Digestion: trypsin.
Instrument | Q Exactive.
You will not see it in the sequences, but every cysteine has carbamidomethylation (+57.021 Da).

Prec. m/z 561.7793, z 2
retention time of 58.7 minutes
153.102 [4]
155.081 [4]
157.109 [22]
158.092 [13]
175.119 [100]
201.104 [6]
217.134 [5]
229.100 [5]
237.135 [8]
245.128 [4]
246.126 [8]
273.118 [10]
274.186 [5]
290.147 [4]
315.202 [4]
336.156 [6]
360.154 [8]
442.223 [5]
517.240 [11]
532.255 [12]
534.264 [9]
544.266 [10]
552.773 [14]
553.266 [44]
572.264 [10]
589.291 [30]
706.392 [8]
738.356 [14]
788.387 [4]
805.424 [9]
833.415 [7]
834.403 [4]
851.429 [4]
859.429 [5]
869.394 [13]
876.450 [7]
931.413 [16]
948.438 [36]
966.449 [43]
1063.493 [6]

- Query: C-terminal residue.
  R (arginine).

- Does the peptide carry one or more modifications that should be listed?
  No modifications to list.

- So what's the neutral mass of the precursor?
  1121.544 Da, where the mass equals 2 times (m/z − 1.00728).

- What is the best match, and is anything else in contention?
  RPMGFPFDR [99%]

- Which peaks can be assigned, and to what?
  [(175.119, "y1"), (290.147, "y2"), (534.264, "y4"), (738.356, "y6"), (869.394, "y7"), (966.449, "y8"), (442.223, "b4"), (589.291, "b5"), (833.415, "b7"), (948.438, "b8"), (157.109, "y1-H2O"), (158.092, "y1-NH3"), (273.118, "y2-NH3"), (517.240, "y4-NH3"), (237.135, "b2-NH3"), (572.264, "b5-NH3"), (931.413, "b8-NH3"), (552.773, "prec-H2O^2+"), (553.266, "prec-NH3^2+"), (201.104, "int(PM-CO)"), (217.134, "int(FP-CO)"), (229.100, "int(PM)"), (245.128, "int(FP)"), (360.154, "int(PFD)")]

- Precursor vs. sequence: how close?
  Theory gives m/z 561.7793; the error is then 0.0 ppm.

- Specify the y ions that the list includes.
  y1, y2, y4, y6, y7 and y8.

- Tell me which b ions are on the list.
  b4, b5, b7 and b8.